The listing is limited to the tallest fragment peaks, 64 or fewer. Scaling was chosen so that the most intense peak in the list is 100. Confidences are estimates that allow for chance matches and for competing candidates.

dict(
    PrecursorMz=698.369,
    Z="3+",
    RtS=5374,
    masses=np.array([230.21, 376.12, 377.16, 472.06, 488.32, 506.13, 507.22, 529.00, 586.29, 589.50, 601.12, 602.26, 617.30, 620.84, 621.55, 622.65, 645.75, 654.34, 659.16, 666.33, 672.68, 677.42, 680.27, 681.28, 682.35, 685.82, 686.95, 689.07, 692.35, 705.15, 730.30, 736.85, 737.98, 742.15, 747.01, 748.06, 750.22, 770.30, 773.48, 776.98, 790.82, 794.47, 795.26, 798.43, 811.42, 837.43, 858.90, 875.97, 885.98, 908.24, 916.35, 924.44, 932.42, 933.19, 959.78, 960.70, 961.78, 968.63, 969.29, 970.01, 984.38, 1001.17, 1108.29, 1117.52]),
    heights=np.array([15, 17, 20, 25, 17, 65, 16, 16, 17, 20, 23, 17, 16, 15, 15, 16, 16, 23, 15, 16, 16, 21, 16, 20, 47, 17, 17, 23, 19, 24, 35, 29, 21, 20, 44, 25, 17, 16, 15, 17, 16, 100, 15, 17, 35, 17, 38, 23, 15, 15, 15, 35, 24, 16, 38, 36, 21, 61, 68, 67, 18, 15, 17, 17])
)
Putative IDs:
1. (+229.16)-LEEEGQSLK(+229.16)DEMAR - 0.99
Mods: a TMT 6/10/11-plex tag on the N-terminus and a TMT 6/10/11-plex tag on K9 | Molecular formula: C82[13C]8H151N21[15N]2O31S | Theoretical neutral mass: 2092.0876 Da | Intensity explained: 37% | Bond coverage: 9 of 13 | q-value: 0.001 | From protein: Glial fibrillary acidic protein (GFAP, P14136) | Neutral mass: 2092.085 Da
Marked peaks: b10++ (794.47), y4 (506.13), y10++ (682.35), y11++ (747.01), b13++ (959.78), b11++ (858.90), b4 (730.30), y12++ (811.42), b12++ (924.44), b9++ (736.85), b2 (472.06), b3 (601.12), y13++ (875.97), y3 (377.16), precursor-H2O+++ (692.35), y4 13C (507.22)

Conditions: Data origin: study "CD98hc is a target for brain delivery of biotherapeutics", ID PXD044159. In terms of species, the sample is from Homo sapiens. Protein cleavage by trypsin. Spectra were acquired by CID fragmentation; the instrument was Orbitrap Fusion. Fragments were measured at unit resolution, so match them within 0.5 m/z.